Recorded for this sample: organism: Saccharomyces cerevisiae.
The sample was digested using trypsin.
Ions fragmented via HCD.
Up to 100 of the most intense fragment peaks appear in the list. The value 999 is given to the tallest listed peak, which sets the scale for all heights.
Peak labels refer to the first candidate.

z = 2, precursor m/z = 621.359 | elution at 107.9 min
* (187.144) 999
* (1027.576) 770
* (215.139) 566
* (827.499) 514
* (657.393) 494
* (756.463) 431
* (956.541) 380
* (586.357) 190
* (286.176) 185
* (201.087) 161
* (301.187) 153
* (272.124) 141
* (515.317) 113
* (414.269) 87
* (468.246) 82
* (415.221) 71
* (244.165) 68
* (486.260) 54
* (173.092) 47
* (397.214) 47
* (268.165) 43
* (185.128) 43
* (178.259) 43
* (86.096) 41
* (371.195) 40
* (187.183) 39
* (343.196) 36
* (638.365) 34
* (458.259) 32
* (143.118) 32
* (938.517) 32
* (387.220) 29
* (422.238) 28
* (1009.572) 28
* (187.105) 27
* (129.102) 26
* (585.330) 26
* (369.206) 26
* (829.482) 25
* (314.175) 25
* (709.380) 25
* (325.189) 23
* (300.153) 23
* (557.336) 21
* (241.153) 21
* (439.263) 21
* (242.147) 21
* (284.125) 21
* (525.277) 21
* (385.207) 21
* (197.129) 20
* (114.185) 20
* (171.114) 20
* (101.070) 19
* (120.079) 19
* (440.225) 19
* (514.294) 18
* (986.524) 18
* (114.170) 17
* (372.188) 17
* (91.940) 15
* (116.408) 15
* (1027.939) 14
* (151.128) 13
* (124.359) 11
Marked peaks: 244.165 -> y2+; 956.541 -> y8+; 1027.576 -> y9+; 215.139 -> b2+; 286.176 -> b3+; 129.102 -> y1-H2O+; 1009.572 -> y9-H2O+; 197.129 -> b2-H2O+; 268.165 -> b3-H2O+; 187.144 -> a2+; 185.128 -> internal IA; 242.147 -> internal IQ; 300.153 -> internal IAD; 372.188 -> internal QKD; 86.096 -> immonium L/I; 101.070 -> immonium Q
Proposed sequence: TIADIQKDLPK - 0.90
Bond coverage: 3 of 10 | Precursor neutral mass: 1240.703 Da | Order taken from the database: T1-I2, D4-L9, P10-K11